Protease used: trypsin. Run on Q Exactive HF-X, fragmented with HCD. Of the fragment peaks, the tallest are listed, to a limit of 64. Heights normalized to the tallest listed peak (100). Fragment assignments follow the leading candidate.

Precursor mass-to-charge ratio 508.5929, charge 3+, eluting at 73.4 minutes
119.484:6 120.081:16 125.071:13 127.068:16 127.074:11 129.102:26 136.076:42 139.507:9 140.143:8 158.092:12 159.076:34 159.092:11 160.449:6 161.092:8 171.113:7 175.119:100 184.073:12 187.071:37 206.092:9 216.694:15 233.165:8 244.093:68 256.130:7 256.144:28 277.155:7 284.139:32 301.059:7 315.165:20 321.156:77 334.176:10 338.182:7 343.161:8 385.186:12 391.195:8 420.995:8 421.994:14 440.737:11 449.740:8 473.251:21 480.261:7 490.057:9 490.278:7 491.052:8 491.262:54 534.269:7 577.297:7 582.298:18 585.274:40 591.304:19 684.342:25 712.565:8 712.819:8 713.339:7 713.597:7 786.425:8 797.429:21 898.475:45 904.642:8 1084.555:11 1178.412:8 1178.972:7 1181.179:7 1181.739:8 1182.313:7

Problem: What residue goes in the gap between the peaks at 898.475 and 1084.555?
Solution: With a residue mass of 186.079, tryptophan (W) matches the gap of 186.080.

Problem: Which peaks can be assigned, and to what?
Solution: 175.119: y1 +R, 391.195: y3 +SE, 585.274: y5 +GH, 684.342: y6 +V, 797.429: y7 +L, 898.475: y8 +T, 449.740: y8++, 1084.555: y9 +W, 591.304: y10++ +P, 187.071: b2 +DA, 244.093: b3 +G, 343.161: b4 +V, 158.092: y1-NH3, 284.139: y5-H2O++, 440.737: y8-H2O++, 534.269: y9-NH3++, 582.298: y10-H2O++, 159.076: a2, 315.165: a4, 385.186: internal PWT, 159.092: imm. W

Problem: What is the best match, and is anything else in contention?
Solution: DAGVPWTLVGHSER
Confidence: 99%